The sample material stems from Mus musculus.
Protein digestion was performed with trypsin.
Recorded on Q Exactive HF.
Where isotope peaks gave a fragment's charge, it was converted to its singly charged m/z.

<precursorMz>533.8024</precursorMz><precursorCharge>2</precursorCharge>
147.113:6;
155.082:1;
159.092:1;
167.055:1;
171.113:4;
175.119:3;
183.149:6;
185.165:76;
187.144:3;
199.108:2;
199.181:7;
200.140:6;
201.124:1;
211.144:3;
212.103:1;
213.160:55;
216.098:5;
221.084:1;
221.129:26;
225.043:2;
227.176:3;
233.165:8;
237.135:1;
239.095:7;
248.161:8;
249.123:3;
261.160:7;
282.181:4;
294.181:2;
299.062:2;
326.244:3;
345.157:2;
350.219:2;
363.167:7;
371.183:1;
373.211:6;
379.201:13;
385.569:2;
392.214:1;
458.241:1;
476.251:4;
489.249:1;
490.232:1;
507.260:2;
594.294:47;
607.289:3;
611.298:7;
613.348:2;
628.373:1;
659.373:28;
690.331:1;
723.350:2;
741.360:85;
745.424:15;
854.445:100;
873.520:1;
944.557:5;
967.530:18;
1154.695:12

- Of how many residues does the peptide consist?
  It contains 9 residues.

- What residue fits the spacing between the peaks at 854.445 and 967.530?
  The gap amounts to 113.085; the matching residue is leucine or isoleucine (L/I) at residue mass 113.084.

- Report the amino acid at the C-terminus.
  Lysine, i.e. K.

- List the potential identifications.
  VLIFSQMTK
Certainty: 99%

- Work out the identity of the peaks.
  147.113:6 [y1];
155.082:1 [unknown];
159.092:1 [unknown];
167.055:1 [unknown];
171.113:4 [unknown];
175.119:3 [unknown];
183.149:6 [unknown];
185.165:76 [a2];
187.144:3 [unknown];
199.108:2 [unknown];
199.181:7 [int. LI-CO];
200.140:6 [unknown];
201.124:1 [unknown];
211.144:3 [unknown];
212.103:1 [unknown];
213.160:55 [b2];
216.098:5 [int. SQ];
221.084:1 [unknown];
221.129:26 [unknown];
225.043:2 [unknown];
227.176:3 [int. LI];
233.165:8 [int. IF-CO];
237.135:1 [unknown];
239.095:7 [unknown];
248.161:8 [y2];
249.123:3 [unknown];
261.160:7 [int. IF];
282.181:4 [unknown];
294.181:2 [unknown];
299.062:2 [unknown];
326.244:3 [b3];
345.157:2 [int. FSQ-H2O];
350.219:2 [unknown];
363.167:7 [int. FSQ];
371.183:1 [y6²⁺];
373.211:6 [unknown];
379.201:13 [y3];
385.569:2 [unknown];
392.214:1 [unknown];
458.241:1 [unknown];
476.251:4 [int. IFSQ];
489.249:1 [y4-H2O];
490.232:1 [y4-NH3];
507.260:2 [y4];
594.294:47 [y5];
607.289:3 [unknown];
611.298:7 [unknown];
613.348:2 [unknown];
628.373:1 [unknown];
659.373:28 [unknown];
690.331:1 [unknown];
723.350:2 [y6-H2O];
741.360:85 [y6];
745.424:15 [unknown];
854.445:100 [y7];
873.520:1 [unknown];
944.557:5 [unknown];
967.530:18 [y8];
1154.695:12 [unknown]

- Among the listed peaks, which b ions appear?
  b2 and b3.

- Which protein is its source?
  Chromodomain-helicase-DNA-binding protein 5 (Chd5, A2A8L1), residues 1045 to 1053 (shared; other genes: 2).

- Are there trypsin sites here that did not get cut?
  Zero.

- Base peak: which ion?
  m/z 854.445 is assigned as y7, that is, the last 7 residues (IFSQMTK), charge 1+.